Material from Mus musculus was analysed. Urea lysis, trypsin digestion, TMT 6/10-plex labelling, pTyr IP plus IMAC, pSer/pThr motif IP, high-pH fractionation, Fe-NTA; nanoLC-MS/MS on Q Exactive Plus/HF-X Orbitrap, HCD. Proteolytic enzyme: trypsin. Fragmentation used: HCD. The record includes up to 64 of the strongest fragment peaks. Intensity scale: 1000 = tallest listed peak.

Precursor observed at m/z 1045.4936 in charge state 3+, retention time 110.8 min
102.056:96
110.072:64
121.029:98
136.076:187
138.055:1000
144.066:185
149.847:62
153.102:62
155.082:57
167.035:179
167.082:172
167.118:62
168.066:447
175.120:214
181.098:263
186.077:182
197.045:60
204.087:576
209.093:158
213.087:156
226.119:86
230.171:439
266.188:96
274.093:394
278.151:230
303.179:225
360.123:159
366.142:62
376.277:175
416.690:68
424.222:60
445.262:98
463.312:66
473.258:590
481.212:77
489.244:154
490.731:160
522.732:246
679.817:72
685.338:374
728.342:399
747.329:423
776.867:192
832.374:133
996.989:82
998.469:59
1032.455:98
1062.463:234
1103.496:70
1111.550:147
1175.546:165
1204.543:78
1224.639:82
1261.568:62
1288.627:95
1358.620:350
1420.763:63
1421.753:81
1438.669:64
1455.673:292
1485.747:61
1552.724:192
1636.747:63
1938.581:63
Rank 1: (tmt)-GGEPDM(ox)ETLILT(ph)PPPGTAGLDEEGEAGR
Match confidence: secure
Modifications: a TMT 6/10/11-plex tag on the N-terminus, oxidation on M6 and phosphorylation on T12
Formula: C126[13C]4H210N32[15N]O52PS
Calculated monoisotopic mass: 3133.4365 Da
Mass error: +7.1 ppm
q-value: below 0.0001
Source protein: Apical junction component 1 homolog (Ajm1, A2AJA9)
Residues: 863-890
Neutral mass: 3133.459 Da
Order not fixed by the main ion series: G1-E3, P4-D5, E7-T8, L11-T12, G19-D21, G24-E25, A26-G27
Fragment ions: 175.120 = y1, 303.179 = y3, 489.244 = y5, 747.329 = y7, 1032.455 = y10, 1103.496 = y11, 1204.543 = y12, 1261.568 = y13, 1358.620 = y14, 679.817 = y14++, 1455.673 = y15, 728.342 = y15++, 1552.724 = y16, 776.867 = y16++, 473.258 = b3, 685.338 = b5, 832.374 = b6, 1062.463 = b8, 1175.546 = b9, 1288.627 = b10, 998.469 = b8-CH4SO, 1111.550 = b9-CH4SO, 1224.639 = b10-CH4SO, 445.262 = a3, 360.123 = internal PDM(ox), 424.222 = internal PPGTA, 102.056 = imm(E), 230.171 = cleaved tag